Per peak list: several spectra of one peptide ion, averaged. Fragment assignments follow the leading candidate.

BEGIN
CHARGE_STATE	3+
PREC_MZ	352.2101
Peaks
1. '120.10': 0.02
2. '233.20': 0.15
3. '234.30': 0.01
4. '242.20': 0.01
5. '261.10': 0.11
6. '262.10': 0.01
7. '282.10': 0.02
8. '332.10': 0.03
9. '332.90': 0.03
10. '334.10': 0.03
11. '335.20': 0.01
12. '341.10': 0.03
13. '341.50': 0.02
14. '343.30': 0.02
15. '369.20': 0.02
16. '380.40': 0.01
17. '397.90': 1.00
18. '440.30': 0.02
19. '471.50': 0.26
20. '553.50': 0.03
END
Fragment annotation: 440.30 [y4]; 553.50 [y5 +L]; 341.10 [y6²⁺ +Q]; 397.90 [y7²⁺ +L]; 471.50 [y8²⁺ +F]; 261.10 [b2 +LF]; 233.20 [a2]
Putative IDs: {"LFLQLAHRG": "almost certain"}
Mods: none; Chemical formula: C49H79N15O11; Theoretical neutral mass: 1053.6083 Da; Matched intensity: 87%; Protein's organism: Schizosaccharomyces pombe

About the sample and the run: The sample under study is from Schizosaccharomyces pombe. Fragmentation type: CID. Fragments were measured at unit resolution, so match them within 0.5 m/z.